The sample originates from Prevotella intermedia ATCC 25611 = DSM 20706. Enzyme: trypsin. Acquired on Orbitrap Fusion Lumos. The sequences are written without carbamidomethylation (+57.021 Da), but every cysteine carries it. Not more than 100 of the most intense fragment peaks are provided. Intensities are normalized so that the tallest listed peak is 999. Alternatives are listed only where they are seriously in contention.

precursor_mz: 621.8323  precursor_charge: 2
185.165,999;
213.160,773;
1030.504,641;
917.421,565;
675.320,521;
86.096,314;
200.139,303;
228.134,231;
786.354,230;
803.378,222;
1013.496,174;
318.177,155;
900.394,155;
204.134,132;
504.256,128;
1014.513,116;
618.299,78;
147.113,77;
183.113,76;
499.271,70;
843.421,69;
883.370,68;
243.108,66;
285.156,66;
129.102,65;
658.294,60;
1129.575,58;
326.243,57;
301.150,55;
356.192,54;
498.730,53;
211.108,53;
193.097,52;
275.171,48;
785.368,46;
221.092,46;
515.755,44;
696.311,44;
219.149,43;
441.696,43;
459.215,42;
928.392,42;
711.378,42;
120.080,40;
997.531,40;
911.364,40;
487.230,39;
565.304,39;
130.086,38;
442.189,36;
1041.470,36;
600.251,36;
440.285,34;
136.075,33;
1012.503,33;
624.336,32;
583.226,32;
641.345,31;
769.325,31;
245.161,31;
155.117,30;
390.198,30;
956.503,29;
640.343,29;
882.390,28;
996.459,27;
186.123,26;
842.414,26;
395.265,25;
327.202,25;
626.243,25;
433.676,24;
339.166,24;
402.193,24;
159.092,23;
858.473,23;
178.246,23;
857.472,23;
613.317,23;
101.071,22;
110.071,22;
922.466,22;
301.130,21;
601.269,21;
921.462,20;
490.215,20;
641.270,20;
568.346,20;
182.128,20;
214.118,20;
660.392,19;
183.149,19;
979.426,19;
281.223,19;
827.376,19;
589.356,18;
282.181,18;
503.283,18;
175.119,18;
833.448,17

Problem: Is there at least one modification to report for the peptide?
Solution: Negative.

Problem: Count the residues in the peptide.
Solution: Peptide length = 11 residues.

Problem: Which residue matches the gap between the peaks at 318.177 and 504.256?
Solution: Difference 186.079, in line with tryptophan (W) (residue mass 186.079).

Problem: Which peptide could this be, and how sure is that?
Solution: LVLNQGNWNGK (very strong, 99%)

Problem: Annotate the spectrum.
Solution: {"L/I immonium": 86.096, "Q immonium": 101.071, "y1-18": 129.102, "y1-17": 130.086, "y1": 147.113, "W immonium": 159.092, "a2": 185.165, "y2-18": 186.123, "y2": 204.134, "b2": 213.160, "int NQ": 243.108, "int NW": 301.130, "y3-17": 301.150, "y3": 318.177, "b3": 326.243, "int VLN": 327.202, "int LNQ": 356.192, "y7^2": 402.193, "b4": 440.285, "y8^2": 459.215, "y4-17": 487.230, "y4": 504.256, "y9^2": 515.755, "b5": 568.346, "y5-17": 601.269, "p-17^2": 613.317, "y5": 618.299, "y6-17": 658.294, "y6": 675.320, "y7-17": 786.354, "y7": 803.378, "y8-17": 900.394, "y8": 917.421, "y9": 1030.504, "y10": 1129.575}
Another precursor seems to contribute: NIGIMAHIDAGK (2+, m/z 620.33): b2 228.134, y3 275.171, b3 285.156, y4 390.198, y5 503.283, y6 640.343, y7 711.378, y8 842.414